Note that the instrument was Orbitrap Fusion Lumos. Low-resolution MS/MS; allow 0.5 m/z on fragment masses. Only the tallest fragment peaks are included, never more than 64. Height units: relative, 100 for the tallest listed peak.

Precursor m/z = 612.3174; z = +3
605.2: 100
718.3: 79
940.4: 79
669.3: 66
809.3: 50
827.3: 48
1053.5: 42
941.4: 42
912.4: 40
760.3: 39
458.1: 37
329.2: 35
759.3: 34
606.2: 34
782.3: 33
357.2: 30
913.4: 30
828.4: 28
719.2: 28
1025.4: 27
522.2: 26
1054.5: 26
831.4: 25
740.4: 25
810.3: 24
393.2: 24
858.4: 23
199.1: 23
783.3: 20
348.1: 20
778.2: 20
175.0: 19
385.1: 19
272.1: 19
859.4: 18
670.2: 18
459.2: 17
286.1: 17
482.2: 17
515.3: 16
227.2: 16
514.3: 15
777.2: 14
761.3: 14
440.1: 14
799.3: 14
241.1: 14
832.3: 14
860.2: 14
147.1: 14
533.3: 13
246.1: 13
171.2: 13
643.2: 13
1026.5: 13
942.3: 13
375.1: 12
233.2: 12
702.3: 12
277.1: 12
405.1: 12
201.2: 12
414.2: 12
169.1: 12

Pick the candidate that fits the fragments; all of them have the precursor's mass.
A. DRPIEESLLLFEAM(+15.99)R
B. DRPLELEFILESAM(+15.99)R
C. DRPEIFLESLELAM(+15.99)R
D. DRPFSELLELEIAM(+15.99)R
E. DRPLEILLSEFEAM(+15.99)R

A; DRPIEESLLLFEAM(+15.99)R. Matched b and y ions per candidate: 14 for A, 8 for B, 8 for C, 7 for D and 9 for E.

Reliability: confident, 99%
Labelled peaks:
| m/z | ion |
|---|---|
| 175.0 | y1 +R |
| 393.2 | y3 +AM(+15.99) |
| 522.2 | y4 +E |
| 669.3 | y5 +F |
| 782.3 | y6 +L |
| 272.1 | b2 +DR |
| 482.2 | b4 +PI |
| 740.4 | b6 +EE |
| 827.3 | b7 +S |
| 414.2 | b7 2+ |
| 940.4 | b8 +L |
| 1053.5 | b9 +L |
| 831.4 | b14 2+ |
| 375.1 | y3-H2O |
| 809.3 | b7-H2O |
| 405.1 | b7-H2O 2+ |
| 670.2 | y5 isotope |
| 783.3 | y6 isotope |
| 810.3 | b7-H2O isotope |
| 828.4 | b7 isotope |
| 941.4 | b8 isotope |
| 1054.5 | b9 isotope |